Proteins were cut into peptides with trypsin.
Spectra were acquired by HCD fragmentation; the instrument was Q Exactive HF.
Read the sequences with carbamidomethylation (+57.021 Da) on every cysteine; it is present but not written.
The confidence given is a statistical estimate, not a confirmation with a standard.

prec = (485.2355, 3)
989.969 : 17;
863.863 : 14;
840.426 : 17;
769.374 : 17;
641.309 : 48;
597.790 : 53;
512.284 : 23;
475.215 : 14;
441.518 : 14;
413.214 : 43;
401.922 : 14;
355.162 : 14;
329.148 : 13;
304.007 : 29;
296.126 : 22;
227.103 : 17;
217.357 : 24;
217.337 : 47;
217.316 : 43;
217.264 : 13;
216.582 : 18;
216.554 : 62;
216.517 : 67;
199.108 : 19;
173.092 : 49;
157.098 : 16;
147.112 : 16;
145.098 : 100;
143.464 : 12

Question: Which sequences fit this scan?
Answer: TASPEQAQEVHEK
Estimated probability: 0.99

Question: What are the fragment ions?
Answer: 145.10 (a2); 147.11 (y1); 173.09 (b2); 199.11 (internal-PE-CO); 227.10 (internal-PE); 329.15 (internal-EQA); 355.16 (internal-PEQ); 413.21 (y3); 512.28 (y4); 597.79 (y10++); 641.31 (y11++); 769.37 (y6); 840.43 (y7)

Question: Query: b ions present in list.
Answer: b2.

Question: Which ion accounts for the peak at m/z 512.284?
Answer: m/z: 512.284 | Ion: y4 | Description: the last 4 residues (VHEK), charge 1+

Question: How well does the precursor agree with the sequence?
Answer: The m/z should be 485.2354 in theory, so the error is +0.1 ppm.